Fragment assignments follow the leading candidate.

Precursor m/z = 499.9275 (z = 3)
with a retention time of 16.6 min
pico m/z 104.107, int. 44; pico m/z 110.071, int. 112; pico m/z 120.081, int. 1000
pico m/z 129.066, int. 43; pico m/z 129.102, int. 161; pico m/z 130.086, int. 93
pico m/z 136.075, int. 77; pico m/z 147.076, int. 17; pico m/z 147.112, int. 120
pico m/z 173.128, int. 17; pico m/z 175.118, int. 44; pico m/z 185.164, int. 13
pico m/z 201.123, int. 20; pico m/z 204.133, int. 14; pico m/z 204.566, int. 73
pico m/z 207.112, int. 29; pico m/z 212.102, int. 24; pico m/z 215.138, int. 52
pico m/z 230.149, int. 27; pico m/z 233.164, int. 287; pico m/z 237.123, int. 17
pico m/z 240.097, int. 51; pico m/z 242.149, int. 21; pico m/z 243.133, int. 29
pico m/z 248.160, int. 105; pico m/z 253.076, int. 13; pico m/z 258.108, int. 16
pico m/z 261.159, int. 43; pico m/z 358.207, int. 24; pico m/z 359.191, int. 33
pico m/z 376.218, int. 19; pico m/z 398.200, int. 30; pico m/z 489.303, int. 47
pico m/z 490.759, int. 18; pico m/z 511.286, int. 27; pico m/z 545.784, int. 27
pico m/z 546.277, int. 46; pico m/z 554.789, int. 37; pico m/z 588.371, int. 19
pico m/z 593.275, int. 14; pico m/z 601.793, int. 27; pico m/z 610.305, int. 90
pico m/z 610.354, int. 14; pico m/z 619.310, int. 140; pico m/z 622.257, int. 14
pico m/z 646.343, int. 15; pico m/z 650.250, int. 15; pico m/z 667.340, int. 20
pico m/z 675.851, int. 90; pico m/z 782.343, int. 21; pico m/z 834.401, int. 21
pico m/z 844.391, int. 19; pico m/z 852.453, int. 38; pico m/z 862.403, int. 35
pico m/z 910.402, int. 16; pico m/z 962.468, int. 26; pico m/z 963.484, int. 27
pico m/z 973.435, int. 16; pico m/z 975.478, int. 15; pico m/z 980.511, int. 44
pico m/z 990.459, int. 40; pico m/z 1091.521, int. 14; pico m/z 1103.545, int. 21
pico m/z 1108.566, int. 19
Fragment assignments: none
Candidate sequences: unknown

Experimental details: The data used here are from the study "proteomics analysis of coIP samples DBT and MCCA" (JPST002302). Organism(s): Mus musculus. Recorded for this sample: genotype: wild type; treatment: anti-MCCA antibody pull-down. Protease used: trypsin. The mass spectrometer used was Q Exactive, with HCD as the fragmentation method.